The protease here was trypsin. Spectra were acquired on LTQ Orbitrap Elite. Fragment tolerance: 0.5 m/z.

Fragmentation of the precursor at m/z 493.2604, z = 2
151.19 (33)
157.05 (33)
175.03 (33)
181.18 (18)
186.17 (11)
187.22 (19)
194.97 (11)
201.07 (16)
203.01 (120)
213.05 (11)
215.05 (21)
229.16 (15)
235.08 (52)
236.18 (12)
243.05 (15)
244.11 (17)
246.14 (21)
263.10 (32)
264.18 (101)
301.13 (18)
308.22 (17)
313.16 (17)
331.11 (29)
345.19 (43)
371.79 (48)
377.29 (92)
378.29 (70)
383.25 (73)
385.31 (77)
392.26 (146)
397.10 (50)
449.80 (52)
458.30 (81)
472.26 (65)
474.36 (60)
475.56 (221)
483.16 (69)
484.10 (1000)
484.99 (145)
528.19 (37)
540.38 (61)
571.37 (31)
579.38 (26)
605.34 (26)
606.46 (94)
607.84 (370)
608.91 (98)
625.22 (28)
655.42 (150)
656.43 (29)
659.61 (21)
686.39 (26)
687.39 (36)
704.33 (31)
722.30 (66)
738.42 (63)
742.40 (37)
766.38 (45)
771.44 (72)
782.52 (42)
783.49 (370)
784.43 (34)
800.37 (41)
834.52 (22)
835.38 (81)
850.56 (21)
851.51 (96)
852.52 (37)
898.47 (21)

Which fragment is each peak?
151.19 (y1); 264.18 (y2); 377.29 (y3); 540.38 (y4); 655.42 (y5); 783.49 (y6); 392.26 (y6++); 898.47 (y7); 203.01 (b2); 331.11 (b3); 722.30 (b6); 835.38 (b7); 766.38 (y6-NH3); 313.16 (b3-H2O); 704.33 (b6-H2O); 175.03 (a2); 484.10 (precursor-H2O++); 656.43 (y5 isotope); 784.43 (y6 isotope)

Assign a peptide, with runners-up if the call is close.
SDQDYILK(+4.03), 99%

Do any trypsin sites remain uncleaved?
Zero.

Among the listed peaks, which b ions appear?
b2, b3, b6 and b7.